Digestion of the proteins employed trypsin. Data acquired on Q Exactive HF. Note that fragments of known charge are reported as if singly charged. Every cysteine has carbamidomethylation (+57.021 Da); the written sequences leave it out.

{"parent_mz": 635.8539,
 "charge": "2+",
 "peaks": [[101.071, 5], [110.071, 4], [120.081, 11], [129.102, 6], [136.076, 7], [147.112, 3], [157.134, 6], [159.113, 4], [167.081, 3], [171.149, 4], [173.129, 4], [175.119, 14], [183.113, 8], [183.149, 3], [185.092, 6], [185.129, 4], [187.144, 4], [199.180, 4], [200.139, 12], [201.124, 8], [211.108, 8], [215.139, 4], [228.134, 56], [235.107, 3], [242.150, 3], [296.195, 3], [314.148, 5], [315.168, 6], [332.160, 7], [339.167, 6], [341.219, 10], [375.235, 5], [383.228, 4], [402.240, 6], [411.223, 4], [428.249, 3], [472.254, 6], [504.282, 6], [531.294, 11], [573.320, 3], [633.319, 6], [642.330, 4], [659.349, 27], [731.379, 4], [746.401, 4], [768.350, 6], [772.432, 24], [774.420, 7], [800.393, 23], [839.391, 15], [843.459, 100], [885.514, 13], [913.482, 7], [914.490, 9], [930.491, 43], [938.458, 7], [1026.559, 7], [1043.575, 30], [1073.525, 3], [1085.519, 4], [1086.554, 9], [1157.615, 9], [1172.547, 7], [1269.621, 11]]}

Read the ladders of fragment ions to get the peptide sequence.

At charge 2+, a precursor m/z of 635.8539 gives a neutral mass of 1269.693 Da.

Reading the y ions from the C-terminus, with water plus a proton (19.018) as the start:
y1 175.119: +156.101 = R
y3 375.235: +200.116 = a gap (could be L/I + S, or T + V, in either order)
y4 504.282: +129.047 = E
y5 633.319: +129.037 = E
y6 746.401: +113.082 = L/I
y7 843.459: +97.058 = P
y8 930.491: +87.032 = S
y9 1043.575: +113.084 = L/I
y10 1157.615: +114.040 = N
How far from the last y ion to MH+? 113.09 = L/I

From the N-terminus, the b series, with one proton (1.007) as its origin:
b2 228.134: +227.127 = a gap (could be A + R, or L/I + N, or Q + V, in either order)
b3 341.219: +113.085 = L/I
b4 428.249: +87.030 = S

Result: LNLSPLEE[gap 200.116]R, incomplete where a mass is shown. Leu and Ile weigh the same, so both are written L.

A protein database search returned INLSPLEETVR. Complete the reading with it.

Gap 200.116 -> TV (200.116)
Its calculated mass is 1269.693 Da, and the precursor gives 1269.693.

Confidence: 99%
Interpreted peaks:
843.459  y7
228.134  b2
930.491  y8
1043.575  y9
175.119  y1
200.139  a2
341.219  b3
1157.615  y10
201.124  LS internal
211.108  b2-NH3
183.113  LS-H2O internal
315.168  NLS internal
633.319  y5
185.092  SP internal
504.282  y4
375.235  y3
746.401  y6
173.129  LS-CO internal
411.223  b4-NH3
167.081  SP-H2O internal
428.249  b4